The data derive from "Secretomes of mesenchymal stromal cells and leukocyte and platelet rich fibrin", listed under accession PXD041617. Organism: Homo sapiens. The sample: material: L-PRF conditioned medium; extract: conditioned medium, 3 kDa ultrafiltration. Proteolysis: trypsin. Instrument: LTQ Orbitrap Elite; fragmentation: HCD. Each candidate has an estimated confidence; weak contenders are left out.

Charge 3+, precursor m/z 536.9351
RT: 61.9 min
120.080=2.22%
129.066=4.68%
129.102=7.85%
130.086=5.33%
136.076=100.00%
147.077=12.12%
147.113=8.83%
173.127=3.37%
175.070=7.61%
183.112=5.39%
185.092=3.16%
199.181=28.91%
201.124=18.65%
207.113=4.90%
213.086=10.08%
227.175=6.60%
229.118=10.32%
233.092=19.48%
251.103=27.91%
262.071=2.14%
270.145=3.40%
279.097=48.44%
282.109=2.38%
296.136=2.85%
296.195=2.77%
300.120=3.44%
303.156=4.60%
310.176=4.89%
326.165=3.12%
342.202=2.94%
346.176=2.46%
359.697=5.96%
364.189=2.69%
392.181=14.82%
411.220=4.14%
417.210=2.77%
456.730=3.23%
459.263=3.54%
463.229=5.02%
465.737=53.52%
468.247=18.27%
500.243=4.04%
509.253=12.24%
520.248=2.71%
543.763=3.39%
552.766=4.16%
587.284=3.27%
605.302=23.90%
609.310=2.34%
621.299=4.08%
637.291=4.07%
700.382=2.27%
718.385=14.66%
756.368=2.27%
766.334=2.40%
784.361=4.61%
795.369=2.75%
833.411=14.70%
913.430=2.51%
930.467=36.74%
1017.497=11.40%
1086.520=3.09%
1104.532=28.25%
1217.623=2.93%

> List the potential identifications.
YDLISSPDIHGTYK, 99%

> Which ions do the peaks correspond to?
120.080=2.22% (unknown)
129.066=4.68% (unknown)
129.102=7.85% (y1-H2O)
130.086=5.33% (y1-NH3)
136.076=100.00% (immonium Y)
147.077=12.12% (y2-NH3++)
147.113=8.83% (y1)
173.127=3.37% (int(IS-CO))
175.070=7.61% (int(SS))
183.112=5.39% (int(IS-H2O))
185.092=3.16% (int(SP))
199.181=28.91% (int(LI-CO))
201.124=18.65% (int(IS))
207.113=4.90% (unknown)
213.086=10.08% (int(PD))
227.175=6.60% (int(LI))
229.118=10.32% (int(DL))
233.092=19.48% (unknown)
251.103=27.91% (a2)
262.071=2.14% (unknown)
270.145=3.40% (unknown)
279.097=48.44% (b2)
282.109=2.38% (int(SPD-H2O))
296.136=2.85% (int(HGT))
296.195=2.77% (unknown)
300.120=3.44% (int(SPD))
303.156=4.60% (y5++)
310.176=4.89% (y2)
326.165=3.12% (unknown)
342.202=2.94% (int(DLI))
346.176=2.46% (unknown)
359.697=5.96% (y6++)
364.189=2.69% (a3)
392.181=14.82% (b3)
411.220=4.14% (y3)
417.210=2.77% (y7++)
456.730=3.23% (y8-H2O++)
459.263=3.54% (unknown)
463.229=5.02% (int(PDIH))
465.737=53.52% (y8++)
468.247=18.27% (y4)
500.243=4.04% (y9-H2O++)
509.253=12.24% (y9++)
520.248=2.71% (int(PDIHG))
543.763=3.39% (y10-H2O++)
552.766=4.16% (y10++)
587.284=3.27% (unknown)
605.302=23.90% (y5)
609.310=2.34% (y11++)
621.299=4.08% (int(PDIHGT))
637.291=4.07% (unknown)
700.382=2.27% (y6-H2O)
718.385=14.66% (y6)
756.368=2.27% (unknown)
766.334=2.40% (unknown)
784.361=4.61% (unknown)
795.369=2.75% (unknown)
833.411=14.70% (y7)
913.430=2.51% (unknown)
930.467=36.74% (y8)
1017.497=11.40% (y9)
1086.520=3.09% (y10-H2O)
1104.532=28.25% (y10)
1217.623=2.93% (y11)

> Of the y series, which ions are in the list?
y1, y2, y3, y4, y5, y6, y7, y8, y9, y10 and y11.